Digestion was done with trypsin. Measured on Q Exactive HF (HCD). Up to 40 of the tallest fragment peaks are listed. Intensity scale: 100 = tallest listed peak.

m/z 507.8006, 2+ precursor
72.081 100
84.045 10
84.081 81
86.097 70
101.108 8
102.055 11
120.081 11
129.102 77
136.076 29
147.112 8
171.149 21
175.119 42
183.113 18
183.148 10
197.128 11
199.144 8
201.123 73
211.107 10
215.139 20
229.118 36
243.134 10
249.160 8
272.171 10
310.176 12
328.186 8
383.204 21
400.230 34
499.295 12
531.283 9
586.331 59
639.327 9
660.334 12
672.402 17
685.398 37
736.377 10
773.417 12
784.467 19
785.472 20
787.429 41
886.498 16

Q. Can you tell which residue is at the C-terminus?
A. Arginine, written R.

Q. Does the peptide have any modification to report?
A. No, nothing to report.

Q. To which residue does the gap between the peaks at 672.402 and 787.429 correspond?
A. The gap comes to 115.027. The residue that fits is aspartate (D), residue mass 115.027.

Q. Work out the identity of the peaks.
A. y1 +R = 175.119, y6 = 672.402, y7 +D = 787.429, y8 +V = 886.498, y6-NH3++ = 328.186, a1 = 101.108, parent-NH3++ = 499.295, Imm-V = 72.081, Imm-E-H2O = 84.045, Imm-K-NH3 = 84.081, Imm-L/I = 86.097, Imm-E = 102.055

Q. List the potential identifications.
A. KVDAAELLR (99%)

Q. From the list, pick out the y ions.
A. y1, y6, y7 and y8.

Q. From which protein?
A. Nuclear pore complex protein Nup160 (NUP160, Q12769), residues 1331 to 1339.

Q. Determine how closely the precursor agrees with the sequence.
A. Using the theoretical m/z of 507.8007, one obtains an error of -0.3 ppm.